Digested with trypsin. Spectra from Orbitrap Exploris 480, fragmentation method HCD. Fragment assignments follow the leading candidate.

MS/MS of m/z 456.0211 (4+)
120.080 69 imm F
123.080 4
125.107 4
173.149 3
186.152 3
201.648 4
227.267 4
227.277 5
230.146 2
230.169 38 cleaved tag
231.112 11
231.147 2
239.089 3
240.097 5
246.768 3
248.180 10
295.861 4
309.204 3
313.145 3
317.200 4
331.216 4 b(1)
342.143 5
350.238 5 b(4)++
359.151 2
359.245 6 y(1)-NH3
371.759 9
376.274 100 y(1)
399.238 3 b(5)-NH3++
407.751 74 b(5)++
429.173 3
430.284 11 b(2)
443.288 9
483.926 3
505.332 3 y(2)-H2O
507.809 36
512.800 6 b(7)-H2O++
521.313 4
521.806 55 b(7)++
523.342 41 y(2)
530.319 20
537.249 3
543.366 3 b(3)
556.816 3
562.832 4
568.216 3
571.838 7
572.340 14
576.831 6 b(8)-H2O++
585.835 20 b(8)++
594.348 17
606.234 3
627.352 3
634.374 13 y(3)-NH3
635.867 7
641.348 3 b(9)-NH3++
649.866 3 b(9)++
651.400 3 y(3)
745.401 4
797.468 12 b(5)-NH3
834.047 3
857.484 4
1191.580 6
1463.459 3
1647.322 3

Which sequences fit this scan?
(tmt)-TVIRDVEQQFK(tmt)
Chance of being right: 99%
Close rivals: n/a

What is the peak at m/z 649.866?
m/z 649.866 corresponds to b(9)++, i.e. the first 9 residues (TVIRDVEQQ), charge 2+.

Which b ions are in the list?
b1, b2, b3, b4, b5, b7, b8 and b9.

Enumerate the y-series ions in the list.
y1, y2 and y3.

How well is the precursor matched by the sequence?
That is an error of -0.5 ppm, since the calculated m/z is 456.0213.